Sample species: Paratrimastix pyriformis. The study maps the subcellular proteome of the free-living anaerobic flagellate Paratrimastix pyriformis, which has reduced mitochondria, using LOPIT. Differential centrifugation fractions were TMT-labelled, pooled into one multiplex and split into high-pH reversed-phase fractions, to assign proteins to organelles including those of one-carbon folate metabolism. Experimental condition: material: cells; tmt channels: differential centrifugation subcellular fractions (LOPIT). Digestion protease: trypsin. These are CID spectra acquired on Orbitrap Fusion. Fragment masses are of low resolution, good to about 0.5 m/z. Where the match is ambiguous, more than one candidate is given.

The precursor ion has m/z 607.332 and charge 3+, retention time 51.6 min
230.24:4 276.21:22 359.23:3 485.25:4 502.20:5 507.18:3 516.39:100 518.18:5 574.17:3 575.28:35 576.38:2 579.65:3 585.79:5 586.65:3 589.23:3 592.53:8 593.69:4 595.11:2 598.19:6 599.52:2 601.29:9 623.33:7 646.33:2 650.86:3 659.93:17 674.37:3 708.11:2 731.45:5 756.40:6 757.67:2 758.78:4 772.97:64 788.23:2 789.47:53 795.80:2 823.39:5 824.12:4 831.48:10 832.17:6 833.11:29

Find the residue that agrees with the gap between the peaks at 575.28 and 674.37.
The gap comes to 99.09. The residue that fits is valine (V), residue mass 99.07.

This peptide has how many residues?
12 residues.

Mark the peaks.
{"276.21": "y(2) +TR", "502.20": "y(4) +PE", "516.39": "y(7)++ +ATK(tmt)", "623.33": "y(9)++ +VD", "731.45": "y(11)++ +SE", "359.23": "b(1) +(tmt)-E", "575.28": "b(3) +SE", "674.37": "b(4) +V", "789.47": "b(5) +D", "659.93": "b(8)++ +ATK(tmt)", "772.97": "b(10)++ +PE", "485.25": "y(4)-NH3", "601.29": "precursor-H2O+++", "576.38": "b(3) M+1"}

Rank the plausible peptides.
(tmt)-ESEVDATK(tmt)PETR
Probability: 0.99
Lower-ranked matches: none found

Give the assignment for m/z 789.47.
m/z 789.47 corresponds to b(5), i.e. the first 5 residues (ESEVD), charge 1+.

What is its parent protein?
Heterogeneous nuclear ribonucleoprotein L (PAPYR_4141, A0ABQ8UKL2), residues 100 to 111.

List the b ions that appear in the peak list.
b1, b3, b4, b5, b8 and b10.

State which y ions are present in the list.
y2, y4, y7, y9 and y11.